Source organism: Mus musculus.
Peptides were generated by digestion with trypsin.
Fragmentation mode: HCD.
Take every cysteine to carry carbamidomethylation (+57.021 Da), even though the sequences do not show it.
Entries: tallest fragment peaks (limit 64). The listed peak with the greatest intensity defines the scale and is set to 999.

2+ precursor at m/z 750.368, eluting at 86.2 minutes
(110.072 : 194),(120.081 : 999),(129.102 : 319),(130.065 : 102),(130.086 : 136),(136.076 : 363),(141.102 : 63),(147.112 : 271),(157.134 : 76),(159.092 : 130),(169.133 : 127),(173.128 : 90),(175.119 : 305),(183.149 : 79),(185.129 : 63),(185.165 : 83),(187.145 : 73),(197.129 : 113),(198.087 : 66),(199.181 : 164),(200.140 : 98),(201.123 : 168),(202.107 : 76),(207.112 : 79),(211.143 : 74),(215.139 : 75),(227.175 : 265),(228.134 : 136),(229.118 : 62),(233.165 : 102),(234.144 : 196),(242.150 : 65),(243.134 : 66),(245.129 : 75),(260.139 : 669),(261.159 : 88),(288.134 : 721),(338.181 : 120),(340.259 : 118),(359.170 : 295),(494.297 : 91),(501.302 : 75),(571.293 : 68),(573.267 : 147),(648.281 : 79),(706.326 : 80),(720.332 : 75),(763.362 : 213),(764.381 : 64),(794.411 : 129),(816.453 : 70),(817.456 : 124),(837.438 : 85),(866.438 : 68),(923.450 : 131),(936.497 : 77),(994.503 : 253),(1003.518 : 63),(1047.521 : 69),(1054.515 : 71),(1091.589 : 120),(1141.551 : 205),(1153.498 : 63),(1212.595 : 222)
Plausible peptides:
  (+26.02)-NFAFAEHYFLSK (confidence 80%)
Observed mass: 1498.721 Da
Assignments: 110.072: imm(H) | 120.081: imm(F) | 129.102: y1-H2O | 130.086: y1-NH3 | 136.076: imm(Y) | 147.112: y1 | 173.128: internal LS-CO | 201.123: internal LS | 233.165: internal FL-CO | 234.144: y2 | 260.139: a2 | 261.159: internal FL | 288.134: b2 | 359.170: b3 | 494.297: y4 | 571.293: y9(2+) | 706.326: b6 | 794.411: y6 | 923.450: y7 | 994.503: y8 | 1141.551: y9 | 1153.498: b9 | 1212.595: y10